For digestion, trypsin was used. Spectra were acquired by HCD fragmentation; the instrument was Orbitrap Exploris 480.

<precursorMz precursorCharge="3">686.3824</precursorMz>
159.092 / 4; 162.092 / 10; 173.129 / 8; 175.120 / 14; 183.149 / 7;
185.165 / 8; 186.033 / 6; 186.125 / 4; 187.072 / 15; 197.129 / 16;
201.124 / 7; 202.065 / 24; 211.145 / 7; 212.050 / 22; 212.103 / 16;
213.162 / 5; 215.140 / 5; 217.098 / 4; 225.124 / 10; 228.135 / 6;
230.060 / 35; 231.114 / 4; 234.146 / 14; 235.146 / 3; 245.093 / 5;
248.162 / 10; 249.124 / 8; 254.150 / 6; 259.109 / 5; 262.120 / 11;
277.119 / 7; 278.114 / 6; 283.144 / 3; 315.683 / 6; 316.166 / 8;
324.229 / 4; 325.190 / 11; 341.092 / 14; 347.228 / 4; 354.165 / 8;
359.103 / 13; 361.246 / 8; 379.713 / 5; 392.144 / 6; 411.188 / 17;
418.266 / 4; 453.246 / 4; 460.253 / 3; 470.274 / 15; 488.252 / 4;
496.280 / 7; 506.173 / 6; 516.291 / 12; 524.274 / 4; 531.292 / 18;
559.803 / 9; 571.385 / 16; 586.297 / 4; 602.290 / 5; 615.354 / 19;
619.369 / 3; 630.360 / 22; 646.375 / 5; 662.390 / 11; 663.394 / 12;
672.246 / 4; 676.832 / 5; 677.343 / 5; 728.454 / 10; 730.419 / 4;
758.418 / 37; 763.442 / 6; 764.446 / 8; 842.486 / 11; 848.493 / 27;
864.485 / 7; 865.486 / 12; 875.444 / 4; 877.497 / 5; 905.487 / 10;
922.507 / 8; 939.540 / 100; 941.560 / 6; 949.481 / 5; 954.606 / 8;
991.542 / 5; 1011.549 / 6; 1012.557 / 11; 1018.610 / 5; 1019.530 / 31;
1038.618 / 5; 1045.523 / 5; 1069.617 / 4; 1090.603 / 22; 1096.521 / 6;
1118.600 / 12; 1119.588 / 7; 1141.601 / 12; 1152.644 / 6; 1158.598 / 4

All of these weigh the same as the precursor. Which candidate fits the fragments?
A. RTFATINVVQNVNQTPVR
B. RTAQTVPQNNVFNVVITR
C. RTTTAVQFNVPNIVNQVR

C: RTTTAVQFNVPNIVNQVR.

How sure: very high
Explained peaks:
175.120	y1
315.683	b6^2+
325.190	PNI internal
379.713	b7^2+
453.246	b8^2+
460.253	b4
470.274	y8^2+
516.291	y4
531.292	b5
559.803	b10^2+
615.354	y5
630.360	b6
730.419	a7
758.418	b7
842.486	y7
877.497	a8
905.487	b8
922.507	y8-NH3
939.540	y8
1019.530	b9
1038.618	y9
1090.603	a10
1118.600	b10
1152.644	y10